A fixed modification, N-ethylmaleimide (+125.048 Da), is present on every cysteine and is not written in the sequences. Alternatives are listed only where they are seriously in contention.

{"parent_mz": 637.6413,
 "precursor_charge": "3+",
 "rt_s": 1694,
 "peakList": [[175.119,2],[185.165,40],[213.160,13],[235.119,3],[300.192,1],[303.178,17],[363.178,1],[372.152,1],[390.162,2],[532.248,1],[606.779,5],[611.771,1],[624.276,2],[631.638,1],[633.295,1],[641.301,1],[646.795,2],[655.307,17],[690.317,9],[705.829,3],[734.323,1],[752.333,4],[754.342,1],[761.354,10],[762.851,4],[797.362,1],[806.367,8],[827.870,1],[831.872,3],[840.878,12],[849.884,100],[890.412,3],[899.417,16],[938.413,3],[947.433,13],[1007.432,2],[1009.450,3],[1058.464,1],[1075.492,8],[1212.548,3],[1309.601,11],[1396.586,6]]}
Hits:
* IVSSNTPHQWAGTNDQR, almost certain, 99%
Mods: none | Chemical formula: C80H123N27O28 | Calculated monoisotopic mass: 1909.9031 Da | Backbone bonds with an ion: 15 of 16 | Neutral mass: 1909.902 Da
Matched peaks: 175.119 y1, 303.178 y2, 532.248 y4, 633.295 y5, 690.317 y6, 761.354 y7, 947.433 y8, 1075.492 y9, 1212.548 y10, 606.779 y10^2, 1309.601 y11, 655.307 y11^2, 705.829 y12^2, 762.851 y13^2, 806.367 y14^2, 849.884 y15^2, 899.417 y16^2, 213.160 b2, 300.192 b3, 1058.464 y9-NH3, 646.795 y11-NH3^2, 754.342 y13-NH3^2, 797.362 y14-H2O^2, 840.878 y15-H2O^2, 890.412 y16-H2O^2, 185.165 a2, 631.638 prec-H2O^3, 235.119 int(PH), 363.178 int(PHQ), 390.162 int(SSNT)

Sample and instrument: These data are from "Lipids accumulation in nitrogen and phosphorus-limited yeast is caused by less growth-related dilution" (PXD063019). Species listed for the study: Yarrowia lipolytica and Rhodotorula toruloides. Experimental condition: strain: IFO0880; material: cells; method: label-free data-dependent acquisition, Orbitrap Fusion Lumos. Digestion protease: trypsin. Fragmentation was done with HCD.